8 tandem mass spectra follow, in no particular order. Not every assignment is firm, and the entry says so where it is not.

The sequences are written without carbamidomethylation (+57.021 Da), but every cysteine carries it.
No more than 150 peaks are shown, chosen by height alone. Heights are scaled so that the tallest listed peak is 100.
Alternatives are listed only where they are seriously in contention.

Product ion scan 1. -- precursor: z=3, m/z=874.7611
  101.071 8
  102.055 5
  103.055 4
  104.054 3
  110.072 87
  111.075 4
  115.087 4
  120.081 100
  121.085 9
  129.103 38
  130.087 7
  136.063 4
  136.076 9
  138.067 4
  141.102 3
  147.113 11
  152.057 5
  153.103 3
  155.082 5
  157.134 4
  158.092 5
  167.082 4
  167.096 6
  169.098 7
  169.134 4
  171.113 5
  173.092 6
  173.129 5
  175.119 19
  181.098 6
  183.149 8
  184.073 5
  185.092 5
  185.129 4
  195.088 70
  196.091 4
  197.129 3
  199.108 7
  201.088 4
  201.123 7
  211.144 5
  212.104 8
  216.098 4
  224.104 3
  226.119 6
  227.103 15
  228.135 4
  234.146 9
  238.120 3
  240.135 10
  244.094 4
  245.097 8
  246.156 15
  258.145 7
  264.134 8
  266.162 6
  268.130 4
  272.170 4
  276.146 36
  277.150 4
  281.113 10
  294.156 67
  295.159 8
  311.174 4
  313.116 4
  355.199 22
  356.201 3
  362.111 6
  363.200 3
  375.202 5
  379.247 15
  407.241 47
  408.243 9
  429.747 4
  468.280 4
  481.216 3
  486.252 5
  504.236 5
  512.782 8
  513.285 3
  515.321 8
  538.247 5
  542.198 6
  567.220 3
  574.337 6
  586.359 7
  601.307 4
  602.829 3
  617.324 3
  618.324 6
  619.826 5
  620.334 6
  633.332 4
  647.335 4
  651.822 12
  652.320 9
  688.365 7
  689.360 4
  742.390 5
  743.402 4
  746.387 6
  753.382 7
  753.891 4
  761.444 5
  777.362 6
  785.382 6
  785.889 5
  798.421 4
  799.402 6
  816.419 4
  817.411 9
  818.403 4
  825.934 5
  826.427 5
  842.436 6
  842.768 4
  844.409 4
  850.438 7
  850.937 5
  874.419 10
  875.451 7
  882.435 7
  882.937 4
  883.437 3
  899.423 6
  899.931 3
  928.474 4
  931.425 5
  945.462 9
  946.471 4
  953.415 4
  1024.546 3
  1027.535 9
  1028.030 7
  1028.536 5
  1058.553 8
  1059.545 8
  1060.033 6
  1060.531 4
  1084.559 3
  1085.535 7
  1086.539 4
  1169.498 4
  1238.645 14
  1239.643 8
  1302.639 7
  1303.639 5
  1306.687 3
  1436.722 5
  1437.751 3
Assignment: HGVIPEKPPS[+79.9663]PTPM[+15.9949]IQEAIEEAR
Confidence in the match: 95%
Other possibilities: HGVIPEKPPSPT[+79.9663]PM[+15.9949]IQEAIEEAR (5%)
Too few site-determining ions to place the modification firmly.
Modified residues: phosphorylation on S10 and oxidation on M14 | Molecular formula: C111H181N30O39PS | Calculated monoisotopic mass: 2621.2561 Da | Cleavages seen: 16 of 22
Fragment matches for the first candidate:
- Q immonium, 101.071
- E immonium, 102.055
- M immonium, 104.054
- H immonium, 110.072
- H immonium 13C, 111.075
- int. AI-CO, 157.134
- y1-NH3, 158.092
- a2, 167.096
- int. PT-CO, 171.113
- int. EA-CO, 173.092
- y1, 175.119
- int. PT-H2O, 181.098
- int. IP-CO, 183.149
- int. AI, 185.129
- b2, 195.088
- b2 13C, 196.091
- int. PT, 199.108
- int. EA, 201.088
- int. IP, 211.144
- int. PE, 227.103
- int. EK-H2O, 240.135
- int. PM[+15.9949], 245.097
- y2, 246.156
- int. EK, 258.145
- a3, 266.162
- b3-H2O, 276.146
- b3-H2O 13C, 277.150
- b3, 294.156
- b3 13C, 295.159
- int. PEK, 355.199
- int. PEK 13C, 356.201
- int. PPS[+79.9663], 362.111
- y3, 375.202
- a4, 379.247
- b4, 407.241
- b4 13C, 408.243
- b8^2+, 429.747
- int. IPEK, 468.280
- y4, 504.236
- b10-H3PO4^2+, 512.782
- b10-H3PO4^2+ 13C, 513.285
- y5, 617.324
- y11-CH4SO^2+, 619.826
- y11-CH4SO^2+ 13C, 620.334
- b6, 633.332
- y11^2+, 651.822
- y11^2+ 13C, 652.320
- y6, 688.365
- y6 13C, 689.360
- b7, 761.444
- y14-H3PO4^2+, 785.382
- y14-H3PO4^2+ 13C, 785.889
- y7-H2O, 799.402
- y7, 817.411
- y7 13C, 818.403
- y16-H3PO4^2+, 882.435
- y16-H3PO4^2+ 13C, 882.937
- y16-H3PO4^2+ 13C2, 883.437
- y16-CH4SO^2+, 899.423
- y16-CH4SO^2+ 13C, 899.931
- y16^2+, 931.425
- y8, 945.462
- y8 13C, 946.471
- b10-H3PO4, 1024.546
- y9, 1058.553
- y9 13C, 1059.545
- b19^2+, 1060.033
- b19^2+ 13C, 1060.531
- y11-CH4SO, 1238.645
- y11-CH4SO 13C, 1239.643
- y11, 1302.639
- y11 13C, 1303.639

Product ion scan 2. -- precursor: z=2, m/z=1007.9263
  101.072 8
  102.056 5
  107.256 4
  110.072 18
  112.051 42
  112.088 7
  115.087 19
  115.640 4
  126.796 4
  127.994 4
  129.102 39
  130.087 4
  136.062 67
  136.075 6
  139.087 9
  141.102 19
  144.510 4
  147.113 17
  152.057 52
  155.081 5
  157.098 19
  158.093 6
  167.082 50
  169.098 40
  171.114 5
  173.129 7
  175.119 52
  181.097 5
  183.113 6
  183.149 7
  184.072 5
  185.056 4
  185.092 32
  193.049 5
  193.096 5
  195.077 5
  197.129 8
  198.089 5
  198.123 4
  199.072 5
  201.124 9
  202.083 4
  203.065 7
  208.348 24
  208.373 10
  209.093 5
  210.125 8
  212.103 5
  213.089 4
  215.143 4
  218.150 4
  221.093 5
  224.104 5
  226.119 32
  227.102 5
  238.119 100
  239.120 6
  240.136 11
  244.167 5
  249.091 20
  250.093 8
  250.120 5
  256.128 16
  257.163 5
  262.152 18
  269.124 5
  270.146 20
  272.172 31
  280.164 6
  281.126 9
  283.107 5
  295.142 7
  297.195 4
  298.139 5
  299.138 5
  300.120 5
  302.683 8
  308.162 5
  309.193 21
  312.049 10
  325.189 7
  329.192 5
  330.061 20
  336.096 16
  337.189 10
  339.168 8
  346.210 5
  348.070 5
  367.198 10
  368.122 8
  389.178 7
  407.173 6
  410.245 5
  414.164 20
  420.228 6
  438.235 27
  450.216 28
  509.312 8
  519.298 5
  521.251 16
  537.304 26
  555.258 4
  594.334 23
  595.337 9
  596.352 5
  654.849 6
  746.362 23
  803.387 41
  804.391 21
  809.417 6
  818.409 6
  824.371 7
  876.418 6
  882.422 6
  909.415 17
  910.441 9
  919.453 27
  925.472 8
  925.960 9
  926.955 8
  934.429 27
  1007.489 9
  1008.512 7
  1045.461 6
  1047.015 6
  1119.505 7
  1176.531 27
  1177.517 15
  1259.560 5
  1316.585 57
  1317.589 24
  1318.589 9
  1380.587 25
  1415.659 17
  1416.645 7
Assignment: SIS[+79.9663]PAVGM[+15.9949]GGQMGPQAGMSR
Confidence in the match: 85%
Other possibilities: S[+79.9663]ISPAVGM[+15.9949]GGQMGPQAGMSR (10%)
Too few site-determining ions to place the modification firmly.
Modified residues: phosphorylation on S3 and oxidation on M8 | Molecular formula: C77H132N25O30PS3 | Calculated monoisotopic mass: 2013.8472 Da | Cleavages seen: 12 of 19
Fragment matches for the first candidate:
- Q immonium, 101.072
- R-NH3 immonium, 112.088
- y1-NH3, 158.093
- a2, 173.129
- y1, 175.119
- b2-H2O, 183.113
- b2, 201.124
- y2, 262.152
- b3-H3PO4, 270.146
- int. PAVG, 325.189
- int. S[+79.9663]PA, 336.096
- b4-H3PO4, 367.198
- b3, 368.122
- b5-H3PO4, 438.235
- y4, 450.216
- y5, 521.251
- b6-H3PO4, 537.304
- y7, 746.362
- y8, 803.387
- y8 13C, 804.391
- y17^2+, 824.371
- y9, 934.429
- y10-NH3, 1045.461
- y11, 1119.505
- y12, 1176.531
- y12 13C, 1177.517
- y13-CH4SO, 1259.560
- y14-CH4SO, 1316.585
- y14-CH4SO 13C, 1317.589
- y14-CH4SO 13C2, 1318.589
- y14, 1380.587
- y15-CH4SO, 1415.659
- y15-CH4SO 13C, 1416.645

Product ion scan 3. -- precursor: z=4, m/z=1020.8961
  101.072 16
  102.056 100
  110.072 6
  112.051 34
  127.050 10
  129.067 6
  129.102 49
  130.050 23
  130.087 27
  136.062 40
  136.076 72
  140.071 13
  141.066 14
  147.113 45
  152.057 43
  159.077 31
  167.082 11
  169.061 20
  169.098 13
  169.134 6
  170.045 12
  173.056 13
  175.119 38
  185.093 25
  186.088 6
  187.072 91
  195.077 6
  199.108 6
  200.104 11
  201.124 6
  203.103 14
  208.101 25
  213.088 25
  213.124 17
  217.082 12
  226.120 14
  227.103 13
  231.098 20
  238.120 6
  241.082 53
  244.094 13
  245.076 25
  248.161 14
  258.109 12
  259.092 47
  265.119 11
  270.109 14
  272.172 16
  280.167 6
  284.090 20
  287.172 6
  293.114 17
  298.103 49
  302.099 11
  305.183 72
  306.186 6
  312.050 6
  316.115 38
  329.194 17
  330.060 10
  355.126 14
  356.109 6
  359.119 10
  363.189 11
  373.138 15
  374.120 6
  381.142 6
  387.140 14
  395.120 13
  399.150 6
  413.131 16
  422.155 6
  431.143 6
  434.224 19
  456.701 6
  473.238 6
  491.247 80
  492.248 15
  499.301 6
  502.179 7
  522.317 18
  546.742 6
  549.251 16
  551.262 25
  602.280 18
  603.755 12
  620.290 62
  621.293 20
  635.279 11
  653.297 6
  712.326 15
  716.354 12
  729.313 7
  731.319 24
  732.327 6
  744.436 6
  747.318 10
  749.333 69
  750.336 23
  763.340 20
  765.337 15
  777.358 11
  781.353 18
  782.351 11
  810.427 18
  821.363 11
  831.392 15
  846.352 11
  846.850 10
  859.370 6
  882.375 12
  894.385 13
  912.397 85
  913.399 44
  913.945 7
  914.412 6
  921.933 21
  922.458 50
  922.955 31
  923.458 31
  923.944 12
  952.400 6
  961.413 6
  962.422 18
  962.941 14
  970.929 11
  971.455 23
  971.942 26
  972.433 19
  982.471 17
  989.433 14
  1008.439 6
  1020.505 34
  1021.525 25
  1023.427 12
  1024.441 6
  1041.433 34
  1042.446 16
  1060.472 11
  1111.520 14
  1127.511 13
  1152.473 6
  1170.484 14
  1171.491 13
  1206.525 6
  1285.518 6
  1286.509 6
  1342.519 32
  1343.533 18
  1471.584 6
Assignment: unidentified

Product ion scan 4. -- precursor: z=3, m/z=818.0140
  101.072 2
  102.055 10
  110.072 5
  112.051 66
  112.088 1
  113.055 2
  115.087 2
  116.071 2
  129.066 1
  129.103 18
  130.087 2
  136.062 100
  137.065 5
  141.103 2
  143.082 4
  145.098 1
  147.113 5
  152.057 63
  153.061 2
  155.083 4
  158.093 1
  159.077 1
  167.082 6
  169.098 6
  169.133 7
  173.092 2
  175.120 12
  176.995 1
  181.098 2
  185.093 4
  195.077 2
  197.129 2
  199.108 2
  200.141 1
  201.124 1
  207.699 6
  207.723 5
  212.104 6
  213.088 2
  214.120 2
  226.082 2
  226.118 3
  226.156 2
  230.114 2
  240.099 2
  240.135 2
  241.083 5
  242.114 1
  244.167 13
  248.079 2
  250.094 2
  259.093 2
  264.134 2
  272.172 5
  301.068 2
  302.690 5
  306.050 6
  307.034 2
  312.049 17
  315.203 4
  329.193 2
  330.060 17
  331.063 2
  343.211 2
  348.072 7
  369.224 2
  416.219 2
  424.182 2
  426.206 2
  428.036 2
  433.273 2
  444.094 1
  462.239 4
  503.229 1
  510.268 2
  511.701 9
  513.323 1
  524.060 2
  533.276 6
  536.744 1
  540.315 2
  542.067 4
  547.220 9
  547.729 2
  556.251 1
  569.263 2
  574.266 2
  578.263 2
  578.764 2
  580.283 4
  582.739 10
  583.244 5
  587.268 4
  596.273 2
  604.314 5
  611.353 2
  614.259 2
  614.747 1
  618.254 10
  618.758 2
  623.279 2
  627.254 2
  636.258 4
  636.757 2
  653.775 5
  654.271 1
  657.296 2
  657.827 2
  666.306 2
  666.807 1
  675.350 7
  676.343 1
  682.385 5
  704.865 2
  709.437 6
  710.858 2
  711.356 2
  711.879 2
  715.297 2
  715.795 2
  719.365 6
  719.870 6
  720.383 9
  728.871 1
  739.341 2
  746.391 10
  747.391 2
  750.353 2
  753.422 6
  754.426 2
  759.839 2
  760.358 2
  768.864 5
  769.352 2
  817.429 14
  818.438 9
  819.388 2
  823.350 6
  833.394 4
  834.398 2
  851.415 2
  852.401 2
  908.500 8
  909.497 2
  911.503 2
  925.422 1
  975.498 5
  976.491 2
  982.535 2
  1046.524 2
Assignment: no confident match

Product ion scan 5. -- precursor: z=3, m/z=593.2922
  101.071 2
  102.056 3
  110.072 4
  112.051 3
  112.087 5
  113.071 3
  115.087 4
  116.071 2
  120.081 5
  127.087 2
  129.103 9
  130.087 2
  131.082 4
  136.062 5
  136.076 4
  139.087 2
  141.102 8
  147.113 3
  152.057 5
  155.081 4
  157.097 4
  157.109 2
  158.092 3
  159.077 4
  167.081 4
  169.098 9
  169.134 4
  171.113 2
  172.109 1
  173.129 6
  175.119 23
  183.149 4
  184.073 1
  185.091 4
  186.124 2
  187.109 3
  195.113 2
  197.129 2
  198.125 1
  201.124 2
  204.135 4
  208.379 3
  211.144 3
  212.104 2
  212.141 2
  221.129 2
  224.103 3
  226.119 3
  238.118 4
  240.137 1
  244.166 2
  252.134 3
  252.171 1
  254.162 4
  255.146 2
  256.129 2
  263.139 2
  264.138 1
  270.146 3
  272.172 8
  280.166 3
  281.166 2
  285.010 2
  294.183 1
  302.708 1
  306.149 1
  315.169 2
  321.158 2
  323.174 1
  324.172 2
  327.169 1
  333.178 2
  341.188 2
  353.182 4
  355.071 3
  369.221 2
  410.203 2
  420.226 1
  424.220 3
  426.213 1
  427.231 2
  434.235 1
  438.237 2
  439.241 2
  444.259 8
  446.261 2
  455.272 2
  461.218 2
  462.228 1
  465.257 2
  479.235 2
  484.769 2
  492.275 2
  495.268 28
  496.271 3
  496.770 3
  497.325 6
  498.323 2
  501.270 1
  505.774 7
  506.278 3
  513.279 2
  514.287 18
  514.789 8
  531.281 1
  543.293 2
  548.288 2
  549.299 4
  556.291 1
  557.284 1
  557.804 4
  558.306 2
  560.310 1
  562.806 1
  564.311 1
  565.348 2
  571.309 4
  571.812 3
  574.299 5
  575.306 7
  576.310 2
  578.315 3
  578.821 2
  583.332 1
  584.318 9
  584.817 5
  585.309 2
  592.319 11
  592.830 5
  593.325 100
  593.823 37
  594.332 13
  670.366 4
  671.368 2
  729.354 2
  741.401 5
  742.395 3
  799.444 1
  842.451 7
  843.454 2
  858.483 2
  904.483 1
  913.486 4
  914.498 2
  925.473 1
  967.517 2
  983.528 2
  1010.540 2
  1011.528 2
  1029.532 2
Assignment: unknown

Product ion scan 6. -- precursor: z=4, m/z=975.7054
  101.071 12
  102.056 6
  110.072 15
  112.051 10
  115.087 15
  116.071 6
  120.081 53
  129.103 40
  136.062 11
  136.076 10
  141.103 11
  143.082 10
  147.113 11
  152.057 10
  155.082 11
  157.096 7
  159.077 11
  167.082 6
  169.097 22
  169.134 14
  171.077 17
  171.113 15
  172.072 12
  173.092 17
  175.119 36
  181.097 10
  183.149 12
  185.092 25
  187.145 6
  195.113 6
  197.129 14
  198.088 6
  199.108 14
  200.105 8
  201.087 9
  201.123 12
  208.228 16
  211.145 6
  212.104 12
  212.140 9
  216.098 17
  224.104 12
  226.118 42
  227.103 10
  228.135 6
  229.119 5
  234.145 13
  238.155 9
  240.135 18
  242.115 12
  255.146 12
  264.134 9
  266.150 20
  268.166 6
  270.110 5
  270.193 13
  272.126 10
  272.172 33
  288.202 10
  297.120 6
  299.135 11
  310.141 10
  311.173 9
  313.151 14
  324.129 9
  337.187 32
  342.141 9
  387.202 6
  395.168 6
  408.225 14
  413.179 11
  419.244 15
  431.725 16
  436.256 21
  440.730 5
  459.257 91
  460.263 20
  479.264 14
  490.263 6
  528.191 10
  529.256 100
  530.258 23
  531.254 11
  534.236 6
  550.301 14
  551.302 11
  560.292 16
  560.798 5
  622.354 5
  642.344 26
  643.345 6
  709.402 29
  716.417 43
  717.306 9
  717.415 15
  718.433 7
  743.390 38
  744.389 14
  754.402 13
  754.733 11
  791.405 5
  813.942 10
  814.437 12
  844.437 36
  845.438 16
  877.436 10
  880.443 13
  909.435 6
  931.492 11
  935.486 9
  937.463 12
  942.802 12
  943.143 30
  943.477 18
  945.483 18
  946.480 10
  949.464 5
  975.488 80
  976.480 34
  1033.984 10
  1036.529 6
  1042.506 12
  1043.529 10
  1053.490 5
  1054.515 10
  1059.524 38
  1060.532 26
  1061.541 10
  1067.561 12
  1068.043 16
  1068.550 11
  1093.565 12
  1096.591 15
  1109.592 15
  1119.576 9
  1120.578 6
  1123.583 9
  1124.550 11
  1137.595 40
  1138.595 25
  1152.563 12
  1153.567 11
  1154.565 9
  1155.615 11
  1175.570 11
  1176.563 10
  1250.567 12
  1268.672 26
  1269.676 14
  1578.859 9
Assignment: unidentified

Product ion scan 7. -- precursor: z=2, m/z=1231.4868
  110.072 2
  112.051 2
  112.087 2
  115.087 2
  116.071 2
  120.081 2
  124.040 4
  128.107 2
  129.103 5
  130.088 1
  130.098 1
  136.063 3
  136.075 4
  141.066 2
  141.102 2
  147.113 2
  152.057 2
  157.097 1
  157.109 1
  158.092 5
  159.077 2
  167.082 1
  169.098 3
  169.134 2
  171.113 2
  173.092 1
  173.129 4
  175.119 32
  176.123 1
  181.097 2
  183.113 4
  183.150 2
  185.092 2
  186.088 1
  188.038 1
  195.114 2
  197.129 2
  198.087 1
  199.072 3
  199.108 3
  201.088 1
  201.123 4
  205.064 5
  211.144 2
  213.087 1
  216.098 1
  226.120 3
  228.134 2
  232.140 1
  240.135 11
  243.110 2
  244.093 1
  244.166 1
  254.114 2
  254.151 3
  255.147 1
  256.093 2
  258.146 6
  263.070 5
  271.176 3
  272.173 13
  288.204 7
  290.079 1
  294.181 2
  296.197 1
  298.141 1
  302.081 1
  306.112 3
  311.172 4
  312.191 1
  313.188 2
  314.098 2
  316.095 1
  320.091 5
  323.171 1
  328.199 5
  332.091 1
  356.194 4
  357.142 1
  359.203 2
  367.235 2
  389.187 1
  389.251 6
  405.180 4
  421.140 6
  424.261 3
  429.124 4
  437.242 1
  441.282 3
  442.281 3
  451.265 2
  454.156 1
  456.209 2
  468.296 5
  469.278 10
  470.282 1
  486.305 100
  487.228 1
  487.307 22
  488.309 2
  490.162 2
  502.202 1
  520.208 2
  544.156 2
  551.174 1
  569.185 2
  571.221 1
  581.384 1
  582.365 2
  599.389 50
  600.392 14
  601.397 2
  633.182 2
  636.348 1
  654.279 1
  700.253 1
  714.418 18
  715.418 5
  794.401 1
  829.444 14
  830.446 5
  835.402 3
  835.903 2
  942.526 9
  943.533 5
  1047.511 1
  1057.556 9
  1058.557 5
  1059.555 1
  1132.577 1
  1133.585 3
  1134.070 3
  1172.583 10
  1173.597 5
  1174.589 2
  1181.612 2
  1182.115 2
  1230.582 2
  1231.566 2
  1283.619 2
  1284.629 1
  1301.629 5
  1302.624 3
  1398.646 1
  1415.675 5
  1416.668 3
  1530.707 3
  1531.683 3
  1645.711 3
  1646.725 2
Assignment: unknown

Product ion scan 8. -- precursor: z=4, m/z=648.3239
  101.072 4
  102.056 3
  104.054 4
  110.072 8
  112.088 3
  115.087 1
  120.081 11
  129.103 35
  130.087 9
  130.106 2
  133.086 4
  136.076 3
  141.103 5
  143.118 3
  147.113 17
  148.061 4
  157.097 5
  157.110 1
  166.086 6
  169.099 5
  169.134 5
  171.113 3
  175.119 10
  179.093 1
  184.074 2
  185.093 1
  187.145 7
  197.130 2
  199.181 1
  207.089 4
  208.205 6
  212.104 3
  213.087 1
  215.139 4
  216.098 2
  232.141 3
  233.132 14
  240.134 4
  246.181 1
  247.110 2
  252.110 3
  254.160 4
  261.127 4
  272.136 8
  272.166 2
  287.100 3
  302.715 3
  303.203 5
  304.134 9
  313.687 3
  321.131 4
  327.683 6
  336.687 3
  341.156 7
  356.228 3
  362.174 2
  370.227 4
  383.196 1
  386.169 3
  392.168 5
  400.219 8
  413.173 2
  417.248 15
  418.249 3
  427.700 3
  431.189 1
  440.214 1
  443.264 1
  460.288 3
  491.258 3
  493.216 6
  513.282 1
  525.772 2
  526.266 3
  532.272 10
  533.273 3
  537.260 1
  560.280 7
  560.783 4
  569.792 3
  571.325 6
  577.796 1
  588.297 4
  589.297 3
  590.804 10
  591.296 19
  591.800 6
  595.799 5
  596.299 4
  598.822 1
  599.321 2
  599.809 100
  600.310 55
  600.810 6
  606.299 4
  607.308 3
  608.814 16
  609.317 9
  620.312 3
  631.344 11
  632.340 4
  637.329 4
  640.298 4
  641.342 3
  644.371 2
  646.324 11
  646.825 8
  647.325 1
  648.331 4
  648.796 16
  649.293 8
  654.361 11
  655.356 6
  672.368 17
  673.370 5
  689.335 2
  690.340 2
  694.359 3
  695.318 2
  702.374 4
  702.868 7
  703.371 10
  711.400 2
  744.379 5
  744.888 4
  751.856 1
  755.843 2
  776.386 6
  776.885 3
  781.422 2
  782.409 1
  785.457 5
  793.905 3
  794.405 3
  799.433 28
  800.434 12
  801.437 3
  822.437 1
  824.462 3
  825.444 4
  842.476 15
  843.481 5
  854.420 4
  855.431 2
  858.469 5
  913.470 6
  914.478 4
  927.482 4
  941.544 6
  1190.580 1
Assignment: KLNSQTIGVM[+15.9949]ITAS[+79.9663]HNPAVDNGVK
Confidence in the match: 95%
Other possibilities: KLNSQTIGVM[+15.9949]IT[+79.9663]ASHNPAVDNGVK (5%)
Too few site-determining ions to place the modification firmly.
Modified residues: oxidation on M10 and phosphorylation on S14 | Molecular formula: C106H181N32O39PS | Calculated monoisotopic mass: 2589.2622 Da | Cleavages seen: 19 of 23
Fragment matches for the first candidate:
- Q immonium, 101.072
- M immonium, 104.054
- H immonium, 110.072
- y1-H2O, 129.103
- y1-NH3, 130.087
- y1-H2O 13C, 130.106
- y1, 147.113
- y2, 246.181
- int. TIG, 272.166
- int. DNG, 287.100
- y3, 303.203
- int. GVM[+15.9949], 304.134
- b6-H2O^2+, 327.683
- b6^2+, 336.687
- b3, 356.228
- int. M[+15.9949]IT, 362.174
- int. PAVD, 383.196
- int. VDNG, 386.169
- y8^2+, 400.219
- y4, 417.248
- y4 13C, 418.249
- int. NSQT, 431.189
- b4, 443.264
- y10^2+, 525.772
- y5, 532.272
- y5 13C, 533.273
- y11-H3PO4^2+, 560.280
- y11-H3PO4^2+ 13C, 560.783
- b5, 571.325
- y12-H3PO4^2+, 595.799
- y12-H3PO4^2+ 13C, 596.299
- y6, 631.344
- y6 13C, 632.340
- a6, 644.371
- y13-H3PO4^2+, 646.324
- y13-H3PO4^2+ 13C, 646.825
- y13-H3PO4^2+ 13C2, 647.325
- precursor^4+, 648.331
- b6-H2O, 654.361
- b6-H2O 13C, 655.356
- b6, 672.368
- b6 13C, 673.370
- y13^2+, 695.318
- y7, 702.374
- y14-H3PO4^2+, 702.868
- y14-H3PO4^2+ 13C, 703.371
- y14^2+, 751.856
- y15-H3PO4^2+, 776.386
- y15-H3PO4^2+ 13C, 776.885
- y8-H2O, 781.422
- y8-NH3, 782.409
- b7, 785.457
- y8, 799.433
- y8 13C, 800.434
- y8 13C2, 801.437
- b8-H2O, 824.462
- b8-NH3, 825.444
- b8, 842.476
- b8 13C, 843.481
- y17-H3PO4^2+, 854.420
- y9, 913.470
- y9 13C, 914.478
- b9, 941.544
- y12-H3PO4, 1190.580

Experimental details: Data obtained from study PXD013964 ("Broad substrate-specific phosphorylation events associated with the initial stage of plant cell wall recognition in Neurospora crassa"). Biological source: Neurospora crassa. Instrument for these spectra: Q Exactive.